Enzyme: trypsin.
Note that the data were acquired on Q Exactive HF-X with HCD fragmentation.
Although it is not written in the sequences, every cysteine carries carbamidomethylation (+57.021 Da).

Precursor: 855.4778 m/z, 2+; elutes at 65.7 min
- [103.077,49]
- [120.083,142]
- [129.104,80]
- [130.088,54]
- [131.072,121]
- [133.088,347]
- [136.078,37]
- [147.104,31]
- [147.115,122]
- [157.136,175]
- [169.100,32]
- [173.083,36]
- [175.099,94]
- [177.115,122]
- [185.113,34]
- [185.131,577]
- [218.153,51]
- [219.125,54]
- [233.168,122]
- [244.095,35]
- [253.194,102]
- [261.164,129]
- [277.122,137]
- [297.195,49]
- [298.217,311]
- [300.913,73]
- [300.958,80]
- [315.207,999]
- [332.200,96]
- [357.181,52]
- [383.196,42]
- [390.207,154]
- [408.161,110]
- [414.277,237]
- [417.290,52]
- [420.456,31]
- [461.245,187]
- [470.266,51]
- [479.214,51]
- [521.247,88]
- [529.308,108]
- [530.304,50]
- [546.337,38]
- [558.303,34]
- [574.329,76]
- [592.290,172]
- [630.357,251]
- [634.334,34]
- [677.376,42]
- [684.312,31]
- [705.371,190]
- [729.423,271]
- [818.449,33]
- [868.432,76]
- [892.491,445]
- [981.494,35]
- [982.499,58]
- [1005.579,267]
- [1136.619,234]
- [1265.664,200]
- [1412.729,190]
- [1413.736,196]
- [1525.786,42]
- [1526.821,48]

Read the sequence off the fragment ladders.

A neutral mass of 1708.941 Da follows from the precursor at m/z 855.4778 with charge 2+.

y series, read from the C-terminus, starting from water plus a proton (19.018):
y1 147.115: +128.097 = K
y2 218.153: +71.038 = A
y3 315.207: +97.054 = P
y4 414.277: +99.070 = V
y5 529.308: +115.031 = D
y6 630.357: +101.049 = T
y7 729.423: +99.066 = V
y8 892.491: +163.068 = Y
y9 1005.579: +113.088 = L/I
y10 1136.619: +131.040 = M
y11 1265.664: +129.045 = E
y12 1412.729: +147.065 = F
Remaining mass between the last y ion and MH+: 297.22 = an unread stretch

b series, read from the N-terminus, starting from a proton (1.007):
b2 185.131: +184.124 = possibly A + L/I
b3 298.217: +113.086 = L/I
b5 574.329: +276.112 = possibly E + F
b6 705.371: +131.042 = M
b7 818.449: +113.078 = L/I

Partial sequence: [184.124]LFEMLYVTDVPAK. Leu and Ile weigh the same, so both are written L.

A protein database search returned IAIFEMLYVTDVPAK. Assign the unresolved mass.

184.124: IA, 184.121 by calculation
Total: 1708.911 Da calculated, 1708.941 Da from the precursor.

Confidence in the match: 99%
Marked peaks: 147.115 is y1, 218.153 is y2, 315.207 is y3, 414.277 is y4, 529.308 is y5, 630.357 is y6, 729.423 is y7, 892.491 is y8, 1005.579 is y9, 1136.619 is y10, 1265.664 is y11, 1412.729 is y12, 185.131 is b2, 298.217 is b3, 574.329 is b5, 705.371 is b6, 818.449 is b7, 129.104 is y1-H2O, 130.088 is y1-NH3, 297.195 is y3-H2O, 157.136 is a2, 546.337 is a5, 677.376 is a6, 169.100 is internal PA, 233.168 is internal IF-CO, 261.164 is internal IF, 277.122 is internal FE, 332.200 is internal AIF, 383.196 is internal DVPA, 390.207 is internal IFE, 408.161 is internal FEM, 461.245 is internal AIFE, 521.247 is internal IFEM, 120.083 is imm(F), 136.078 is imm(Y), 1413.736 is y12 13C